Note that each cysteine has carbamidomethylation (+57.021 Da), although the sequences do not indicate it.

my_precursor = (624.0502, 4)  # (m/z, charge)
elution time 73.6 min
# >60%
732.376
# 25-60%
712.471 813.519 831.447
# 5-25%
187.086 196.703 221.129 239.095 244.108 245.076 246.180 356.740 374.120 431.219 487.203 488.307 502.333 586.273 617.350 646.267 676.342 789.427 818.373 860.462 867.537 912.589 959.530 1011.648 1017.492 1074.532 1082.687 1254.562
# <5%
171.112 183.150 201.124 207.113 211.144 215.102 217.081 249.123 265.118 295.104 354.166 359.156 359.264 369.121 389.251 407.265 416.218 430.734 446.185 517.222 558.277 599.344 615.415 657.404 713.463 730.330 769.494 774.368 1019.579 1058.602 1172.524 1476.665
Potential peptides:
1. DDKSAEKSFYTFGWVDEELVK | very high, 99%
Mods: none | Monoisotopic mass: 2492.1747 Da | Cleavages seen: 14 of 20 | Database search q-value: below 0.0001 | From protein: Peptidase A1 domain-containing protein (SMACR_07843, A0A8S8ZLD4) | Residues whose order the peaks leave open: D1-K3, S8-Y10, T11-F12, V20-K21
Peak identities:
ion	m/z
VD internal	215.102
DE-CO internal	217.081
TF-CO internal	221.129
GW internal	244.108
DE internal	245.076
y2	246.180
TF internal	249.123
YT internal	265.118
b3	359.156
y3	359.264
DEE internal	374.120
b4	446.185
DEEL internal	487.203
y4	488.307
b5	517.222
b10²⁺	586.273
y5-H2O	599.344
y5	617.350
b6	646.267
b13-NH3²⁺	730.330
y6	732.376
b7	774.368
y7	831.447
y9	1074.532
b11-H2O	1254.562
b13	1476.665

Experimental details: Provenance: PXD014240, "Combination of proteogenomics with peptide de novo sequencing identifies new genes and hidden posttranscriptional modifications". The sample derives from Sordaria macrospora. Experimental condition: strain: R19027 (wild type); genotype: wild type; genome: PRJNA391581; material: mycelium; time: 7 days; medium: BMM liquid medium; method: trypsin digestion, pH 8. Digest: trypsin.